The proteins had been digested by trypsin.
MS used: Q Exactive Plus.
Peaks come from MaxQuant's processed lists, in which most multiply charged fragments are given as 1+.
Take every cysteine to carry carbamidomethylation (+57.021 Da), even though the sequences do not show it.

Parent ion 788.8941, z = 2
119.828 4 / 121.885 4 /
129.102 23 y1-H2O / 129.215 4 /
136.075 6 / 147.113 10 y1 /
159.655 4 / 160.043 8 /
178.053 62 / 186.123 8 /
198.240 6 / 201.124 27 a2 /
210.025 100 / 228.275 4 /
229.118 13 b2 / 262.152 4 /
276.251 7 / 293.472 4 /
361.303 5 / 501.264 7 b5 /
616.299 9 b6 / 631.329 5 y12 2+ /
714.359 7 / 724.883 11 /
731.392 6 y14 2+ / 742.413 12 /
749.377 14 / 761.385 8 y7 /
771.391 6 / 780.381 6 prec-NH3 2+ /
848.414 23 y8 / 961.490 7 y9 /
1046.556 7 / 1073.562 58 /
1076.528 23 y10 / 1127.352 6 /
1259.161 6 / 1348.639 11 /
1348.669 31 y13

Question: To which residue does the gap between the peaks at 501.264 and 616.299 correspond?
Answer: A difference of 115.035 is observed; it matches aspartate (D), residue mass 115.027.

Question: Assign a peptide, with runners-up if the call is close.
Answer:
#1 DISGKDISGNESNLK - 0.99